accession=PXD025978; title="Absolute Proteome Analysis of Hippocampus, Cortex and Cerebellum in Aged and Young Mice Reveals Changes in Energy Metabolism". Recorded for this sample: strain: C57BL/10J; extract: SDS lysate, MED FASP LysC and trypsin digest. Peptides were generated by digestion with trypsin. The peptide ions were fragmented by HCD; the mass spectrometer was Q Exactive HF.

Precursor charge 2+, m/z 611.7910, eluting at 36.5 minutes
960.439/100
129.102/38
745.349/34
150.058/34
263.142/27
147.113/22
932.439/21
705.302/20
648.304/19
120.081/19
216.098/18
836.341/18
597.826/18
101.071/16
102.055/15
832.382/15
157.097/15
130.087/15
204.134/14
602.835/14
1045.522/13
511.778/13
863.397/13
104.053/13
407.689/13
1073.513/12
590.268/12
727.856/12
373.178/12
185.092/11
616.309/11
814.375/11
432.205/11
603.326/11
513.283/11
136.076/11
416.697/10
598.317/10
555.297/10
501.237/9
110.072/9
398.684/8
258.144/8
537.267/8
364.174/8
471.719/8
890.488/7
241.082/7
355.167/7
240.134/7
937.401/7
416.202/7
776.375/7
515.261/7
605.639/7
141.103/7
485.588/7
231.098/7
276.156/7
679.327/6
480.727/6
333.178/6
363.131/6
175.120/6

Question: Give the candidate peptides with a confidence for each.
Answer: SRSPSTESQLM (0.99)

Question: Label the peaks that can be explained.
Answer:
- 101.071: immonium Q
- 102.055: immonium E
- 104.053: immonium M
- 150.058: y1
- 263.142: y2
- 364.174: b7-H2O²⁺
- 373.178: b7²⁺
- 407.689: b8-H2O²⁺
- 416.697: b8²⁺
- 471.719: b9-H2O²⁺
- 480.727: b9²⁺
- 515.261: b5
- 537.267: b10²⁺
- 616.309: b6
- 745.349: b7
- 814.375: b8-H2O
- 832.382: b8
- 932.439: a9
- 960.439: b9
- 1073.513: b10